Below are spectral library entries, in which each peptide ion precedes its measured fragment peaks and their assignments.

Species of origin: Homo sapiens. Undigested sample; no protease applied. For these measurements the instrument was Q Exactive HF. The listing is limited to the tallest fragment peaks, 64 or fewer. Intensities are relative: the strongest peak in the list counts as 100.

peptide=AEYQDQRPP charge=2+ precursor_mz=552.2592
79.57   8
83.56   9
84.05   20 [immonium E-H2O]
84.08   16
87.04   11
100.98   10
101.07   14 [immonium Q]
102.06   33 [immonium E]
102.19   9
116.07   9 [y1]
129.10   19
133.16   10
136.08   100 [immonium Y]
145.18   9
157.77   9
159.33   9
160.56   9
164.26   9
173.09   48 [a2]
201.09   24 [b2]
203.10   23
208.69   61
208.70   29
213.12   16 [y2]
220.27   11
231.10   18
231.39   11
292.13   19
295.29   12
302.16   12
303.10   13
430.12   24
439.13   25
446.63   24
447.24   14
455.64   18
473.14   23
480.65   21
489.65   53
493.21   14
497.29   64 [y4]
498.66   30
507.15   20
556.29   16
612.31   69 [y5]
643.34   17
740.37   68 [y6]
903.43   57 [y7]
977.70   19
1041.50   20
How sure: very high